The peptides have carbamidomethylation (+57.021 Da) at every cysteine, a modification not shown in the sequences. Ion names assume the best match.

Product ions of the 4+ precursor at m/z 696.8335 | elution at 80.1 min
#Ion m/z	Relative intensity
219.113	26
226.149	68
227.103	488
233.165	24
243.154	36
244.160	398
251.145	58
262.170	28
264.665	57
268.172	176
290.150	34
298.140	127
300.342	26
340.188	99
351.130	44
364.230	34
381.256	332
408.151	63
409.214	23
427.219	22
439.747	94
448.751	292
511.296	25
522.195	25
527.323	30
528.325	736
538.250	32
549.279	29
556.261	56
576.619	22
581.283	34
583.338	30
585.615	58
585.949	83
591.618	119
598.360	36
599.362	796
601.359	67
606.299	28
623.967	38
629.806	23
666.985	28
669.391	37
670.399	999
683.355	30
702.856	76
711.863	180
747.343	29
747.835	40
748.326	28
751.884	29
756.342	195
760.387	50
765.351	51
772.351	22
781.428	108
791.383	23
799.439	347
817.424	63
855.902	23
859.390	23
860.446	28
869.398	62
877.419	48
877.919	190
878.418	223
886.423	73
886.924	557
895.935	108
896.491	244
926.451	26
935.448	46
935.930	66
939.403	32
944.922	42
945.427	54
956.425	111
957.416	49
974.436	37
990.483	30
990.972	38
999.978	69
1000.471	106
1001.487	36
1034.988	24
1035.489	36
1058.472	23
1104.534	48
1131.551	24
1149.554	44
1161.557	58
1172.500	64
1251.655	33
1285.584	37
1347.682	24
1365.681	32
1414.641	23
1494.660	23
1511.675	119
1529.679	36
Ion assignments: y2 +SR[Label:13C(6)] at 268.172, y3 +L at 381.256, y4 +F at 528.325, y4²⁺ at 264.665, y5 +A at 599.362, y6 +A at 670.399, y7 +E at 799.439, y8 +P at 896.491, y8²⁺ at 448.751, y17²⁺ at 935.930, b2 +EK[Label:2H(4)] at 262.170, b7 at 817.424, b7²⁺ at 409.214, b11 at 1251.655, b12²⁺ +N at 683.355, b13²⁺ +G at 711.863, b14²⁺ +P at 760.387, b17²⁺ +S[Phospho]SD at 944.922, y2-NH3 at 251.145, y3-NH3 at 364.230, y4-NH3 at 511.296, y7-H2O at 781.428, y8-H2O²⁺ at 439.747, y19-H3PO4²⁺ at 999.978, b2-H2O at 244.160, b5-H2O at 583.338, b12-H2O at 1347.682, b13-H2O²⁺ at 702.856, b14-NH3²⁺ at 751.884, b17-H3PO4²⁺ at 895.935, internal AF at 219.113, internal PE at 227.103, internal AAF at 290.150, internal PEA at 298.140, internal PEL at 340.188, internal PELS at 427.219, internal PSHLN at 549.279, internal PELSE at 556.261, internal PSHLNG at 606.299, b17²⁺ iso1 at 945.427, y19-H3PO4²⁺ iso1 at 1000.471
First choice: EK[Label:2H(4)]PELSEPSHLNGPS[Phospho]SDPEAAFLSR[Label:13C(6)] (about even, 60%); EK[Label:2H(4)]PELSEPSHLNGPSS[Phospho]DPEAAFLSR[Label:13C(6)] (about even, 40%)
Protein: Serine/threonine-protein kinase WNK1 (WNK1, Q9H4A3); Location: 1997-2021; Taxon: Homo sapiens; Precursor neutral mass: 2783.305 Da

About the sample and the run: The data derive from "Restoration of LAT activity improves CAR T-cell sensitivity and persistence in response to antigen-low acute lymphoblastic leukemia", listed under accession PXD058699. This one is from Homo sapiens. Recorded for this sample: strain: Jurkat (CD22BBz CAR clone) co-incubated with NALM6; material: cells; time: 15 min co-incubation; extract: phosphopeptides (TiO2 and Fe-NTA enrichment); fraction: high pH fraction 6. The protein sample was treated with trypsin for digestion. How were the spectra acquired? On Q Exactive HF-X, using HCD.